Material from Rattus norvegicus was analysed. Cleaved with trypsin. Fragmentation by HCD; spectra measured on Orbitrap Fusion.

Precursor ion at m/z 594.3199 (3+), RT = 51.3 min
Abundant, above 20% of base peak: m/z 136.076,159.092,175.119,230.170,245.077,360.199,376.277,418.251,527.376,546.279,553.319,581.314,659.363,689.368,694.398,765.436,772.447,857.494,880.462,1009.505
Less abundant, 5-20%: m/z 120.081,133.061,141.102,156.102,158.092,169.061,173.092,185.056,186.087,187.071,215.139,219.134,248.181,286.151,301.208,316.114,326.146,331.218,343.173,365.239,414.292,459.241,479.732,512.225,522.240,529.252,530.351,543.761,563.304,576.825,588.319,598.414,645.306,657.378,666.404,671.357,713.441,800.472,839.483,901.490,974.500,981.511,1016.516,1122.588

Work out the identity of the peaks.
y1: 175.119
y3: 360.199
y4: 546.279
y5: 659.363
y6: 772.447
y7: 901.490
y8: 1016.516
b1: 331.218
b2: 418.251
b3: 581.314
b4: 694.398
b5: 765.436
b6: 880.462
b7: 1009.505
b8: 1122.588
y1-17: 158.092
y2-17: 286.151
y3-17: 343.173
y4-17: 529.252
b3-18: 563.304
a3: 553.319
a4: 666.404
a7: 981.511
precursor-18(3+): 588.319
int GQ: 186.087
int AD: 187.071
int DE: 245.077
int ADE: 316.114
imm. Y: 136.076
imm. W: 159.092
tag ion: 230.170

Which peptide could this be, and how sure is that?
[+229.1629]-TSYLADEILWGQR (99%)

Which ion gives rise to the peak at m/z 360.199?
The peak at m/z 360.199 comes from y3, that is, the last 3 residues (GQR), charge 1+.

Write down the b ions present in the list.
b1, b2, b3, b4, b5, b6, b7 and b8.